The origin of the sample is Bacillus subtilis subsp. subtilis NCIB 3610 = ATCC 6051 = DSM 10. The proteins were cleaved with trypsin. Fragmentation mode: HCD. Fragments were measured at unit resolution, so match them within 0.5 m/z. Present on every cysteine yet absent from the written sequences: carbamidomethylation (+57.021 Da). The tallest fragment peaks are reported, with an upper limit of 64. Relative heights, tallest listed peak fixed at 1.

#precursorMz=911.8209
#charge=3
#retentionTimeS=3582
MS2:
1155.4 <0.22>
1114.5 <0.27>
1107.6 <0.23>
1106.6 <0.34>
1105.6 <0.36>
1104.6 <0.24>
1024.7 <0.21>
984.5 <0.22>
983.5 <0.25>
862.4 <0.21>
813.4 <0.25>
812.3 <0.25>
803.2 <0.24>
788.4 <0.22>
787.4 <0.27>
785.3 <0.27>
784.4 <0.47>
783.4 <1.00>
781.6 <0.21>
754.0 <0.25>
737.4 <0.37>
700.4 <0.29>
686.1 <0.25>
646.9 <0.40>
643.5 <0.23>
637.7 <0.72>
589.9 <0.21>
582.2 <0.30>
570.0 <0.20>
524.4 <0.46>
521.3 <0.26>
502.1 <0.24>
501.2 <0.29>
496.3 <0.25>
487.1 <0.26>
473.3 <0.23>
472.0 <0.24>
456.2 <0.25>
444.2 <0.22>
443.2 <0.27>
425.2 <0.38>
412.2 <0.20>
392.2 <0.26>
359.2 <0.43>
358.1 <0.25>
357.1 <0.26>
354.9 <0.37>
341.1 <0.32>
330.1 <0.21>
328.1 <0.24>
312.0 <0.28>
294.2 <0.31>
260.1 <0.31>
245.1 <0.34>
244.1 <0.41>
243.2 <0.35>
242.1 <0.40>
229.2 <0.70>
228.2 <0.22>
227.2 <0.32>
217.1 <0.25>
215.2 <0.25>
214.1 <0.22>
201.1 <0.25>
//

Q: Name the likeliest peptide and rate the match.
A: IDVDENQETAGKYGVMSIPTLLVLK (prob. 99%)

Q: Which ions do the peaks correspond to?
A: 201.1 [a2] | 229.2 [b2] | 242.1 [y2-H2O] | 260.1 [y2] | 328.1 [b3] | 341.1 [y3-H2O] | 359.2 [y3] | 392.2 [y7²⁺] | 425.2 [b4-H2O] | 443.2 [b4] | 472.0 [y4 or b8²⁺] | 686.1 [b6] | 781.6 [y14²⁺] | 783.4 [y7] | 784.4 [y7+i] | 983.5 [y9] | 1024.7 [y19²⁺ or b19²⁺] | 1114.5 [y10] | 1155.4 [b11-NH3]

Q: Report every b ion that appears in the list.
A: b2, b3, b4 and b6.

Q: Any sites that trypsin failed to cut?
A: missed=1; after K12.